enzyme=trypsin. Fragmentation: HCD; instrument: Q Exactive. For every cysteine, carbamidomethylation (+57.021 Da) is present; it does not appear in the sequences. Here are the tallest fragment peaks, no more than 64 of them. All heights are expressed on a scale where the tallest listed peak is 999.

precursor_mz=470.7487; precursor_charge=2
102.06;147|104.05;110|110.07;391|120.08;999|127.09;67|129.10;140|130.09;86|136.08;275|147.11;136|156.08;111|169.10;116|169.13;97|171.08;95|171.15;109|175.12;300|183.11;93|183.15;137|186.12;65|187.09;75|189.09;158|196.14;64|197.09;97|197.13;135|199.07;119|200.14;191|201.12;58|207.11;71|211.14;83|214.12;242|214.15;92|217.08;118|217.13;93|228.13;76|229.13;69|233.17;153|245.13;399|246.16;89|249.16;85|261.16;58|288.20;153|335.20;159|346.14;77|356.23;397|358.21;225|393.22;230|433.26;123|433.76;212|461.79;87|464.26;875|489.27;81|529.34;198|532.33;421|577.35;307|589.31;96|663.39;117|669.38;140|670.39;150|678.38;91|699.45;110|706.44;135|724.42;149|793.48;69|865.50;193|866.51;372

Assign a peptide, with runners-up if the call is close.
ESFIAFAR
Confidence: 99%

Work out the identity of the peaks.
120.08 → immonium F
464.26 → y4
577.35 → y5
175.12 → y1
393.22 → y3
189.09 → a2
724.42 → y6
102.06 → a1
199.07 → b2-H2O
217.08 → b2
246.16 → y2
346.14 → b3-H2O
229.13 → y2-NH3

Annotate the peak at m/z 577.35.
m/z 577.35 is y5: the last 5 residues (IAFAR), charge 1+.

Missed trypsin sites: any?
Missed cleavages: none.

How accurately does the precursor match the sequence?
Computed m/z 470.7480, giving +1.5 ppm error.